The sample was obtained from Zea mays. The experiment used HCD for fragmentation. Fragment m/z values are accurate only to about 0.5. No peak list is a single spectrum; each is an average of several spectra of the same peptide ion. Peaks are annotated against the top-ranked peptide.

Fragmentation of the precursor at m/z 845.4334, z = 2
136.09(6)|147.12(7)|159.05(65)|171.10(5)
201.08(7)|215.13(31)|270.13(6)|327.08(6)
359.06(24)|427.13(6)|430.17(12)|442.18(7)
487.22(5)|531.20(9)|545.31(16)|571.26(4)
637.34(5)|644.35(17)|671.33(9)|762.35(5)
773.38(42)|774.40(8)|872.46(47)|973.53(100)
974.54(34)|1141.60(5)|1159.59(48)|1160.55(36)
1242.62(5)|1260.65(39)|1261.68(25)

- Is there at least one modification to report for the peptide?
  None to report.

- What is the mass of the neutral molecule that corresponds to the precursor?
  The expression (m/z − 1.00728) × 2 evaluates to 1688.852 Da.

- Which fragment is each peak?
  545.31 [y5], 644.35 [y6], 773.38 [y7], 872.46 [y8], 973.53 [y9], 487.22 [y9^2], 1159.59 [y10], 1260.65 [y11], 359.06 [b3], 430.17 [b4], 531.20 [b5], 427.13 [y4-NH3], 1141.60 [y10-H2O], 571.26 [y10-H2O^2], 1242.62 [y11-H2O], 159.05 [imm W], 774.40 [y7 isotope], 974.54 [y9 isotope], 1160.55 [y10 isotope], 1261.68 [y11 isotope]

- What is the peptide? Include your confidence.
  GDWATWTVEVTGLVR
How sure: 0.99